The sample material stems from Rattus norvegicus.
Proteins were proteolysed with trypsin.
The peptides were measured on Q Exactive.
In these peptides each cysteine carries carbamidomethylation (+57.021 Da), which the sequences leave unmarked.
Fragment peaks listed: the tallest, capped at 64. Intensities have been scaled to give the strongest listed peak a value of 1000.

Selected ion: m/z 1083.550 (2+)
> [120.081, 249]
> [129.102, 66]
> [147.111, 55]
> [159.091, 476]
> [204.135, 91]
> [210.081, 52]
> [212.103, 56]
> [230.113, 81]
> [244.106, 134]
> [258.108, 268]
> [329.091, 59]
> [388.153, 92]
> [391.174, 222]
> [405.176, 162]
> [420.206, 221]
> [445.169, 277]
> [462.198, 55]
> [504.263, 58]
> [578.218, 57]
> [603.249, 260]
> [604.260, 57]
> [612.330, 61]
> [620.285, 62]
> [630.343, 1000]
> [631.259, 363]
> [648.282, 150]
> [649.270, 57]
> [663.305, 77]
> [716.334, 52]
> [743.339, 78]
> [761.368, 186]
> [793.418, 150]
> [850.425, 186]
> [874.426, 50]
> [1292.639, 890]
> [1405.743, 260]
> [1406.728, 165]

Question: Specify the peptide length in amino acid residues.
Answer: Its length is 19 residues.

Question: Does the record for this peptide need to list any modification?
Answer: Modifications to report: none.

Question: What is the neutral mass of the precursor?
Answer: Neutral mass = 2 × (m/z − 1.00728) = 2165.085 Da.

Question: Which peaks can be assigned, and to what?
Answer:
- y(1), 147.111
- y(2), 204.135
- y(4), 420.206
- y(6), 630.343
- y(7), 793.418
- y(8), 850.425
- y(12), 1292.639
- y(13), 1405.743
- b(2), 258.108
- b(3), 405.176
- b(4), 462.198
- b(5), 648.282
- b(6), 761.368
- y(1)-H2O, 129.102
- y(6)-H2O, 612.330
- b(3)-NH3, 388.153
- b(4)-NH3, 445.169
- b(5)-NH3, 631.259
- b(6)-H2O, 743.339
- a(2), 230.113
- a(5), 620.285
- int(GW), 244.106
- int(FGW), 391.174
- int(FGWI), 504.263
- immonium F, 120.081
- immonium W, 159.091

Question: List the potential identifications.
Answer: QEFGWIIPTLMGYPLSEGK
P(correct): 99%

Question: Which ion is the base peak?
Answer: Ion y(6) is the peak at m/z 630.343: the last 6 residues (PLSEGK), charge 1+.

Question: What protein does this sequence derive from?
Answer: Carboxylesterase 1D (Ces1d, P16303), residues 352 to 370.